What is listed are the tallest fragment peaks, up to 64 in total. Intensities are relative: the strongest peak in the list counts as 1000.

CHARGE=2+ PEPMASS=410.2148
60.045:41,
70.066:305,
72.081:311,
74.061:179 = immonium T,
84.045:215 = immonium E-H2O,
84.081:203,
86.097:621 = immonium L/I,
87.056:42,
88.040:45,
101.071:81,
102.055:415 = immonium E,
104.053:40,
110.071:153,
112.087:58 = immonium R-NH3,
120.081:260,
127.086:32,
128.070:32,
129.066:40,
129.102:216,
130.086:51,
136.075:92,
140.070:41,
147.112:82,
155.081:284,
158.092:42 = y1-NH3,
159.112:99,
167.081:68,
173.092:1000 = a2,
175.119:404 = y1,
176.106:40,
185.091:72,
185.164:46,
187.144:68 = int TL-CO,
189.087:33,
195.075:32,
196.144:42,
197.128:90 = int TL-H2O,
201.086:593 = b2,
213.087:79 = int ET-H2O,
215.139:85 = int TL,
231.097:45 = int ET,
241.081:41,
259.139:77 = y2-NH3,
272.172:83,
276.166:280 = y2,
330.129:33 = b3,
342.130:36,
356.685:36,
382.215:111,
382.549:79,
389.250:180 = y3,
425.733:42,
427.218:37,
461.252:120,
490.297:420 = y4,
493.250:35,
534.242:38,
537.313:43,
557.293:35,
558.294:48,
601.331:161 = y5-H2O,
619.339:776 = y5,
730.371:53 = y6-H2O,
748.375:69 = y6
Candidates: {"AEETLTR": "99%"}
Calculated mass: 818.4134 Da | Explained intensity: 62% | Backbone bonds with an ion: 6 of 6 | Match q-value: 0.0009 | From protein: ATP-dependent RNA helicase DDX50 (Ddx50, Q99MJ9) | Position in protein: 123-129 | Observed mass: 818.415 Da | Residues the ladder does not order: none

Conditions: Source organism: Mus musculus. Sample conditions: strain: Pkd1 flox/flox; Pax8rtTA; TetOCre; material: primary kidney cell culture; extract: anti-Anks3 immunoprecipitate, 75 kDa gel band. Digest: trypsin. Which instrument? Q Exactive Plus.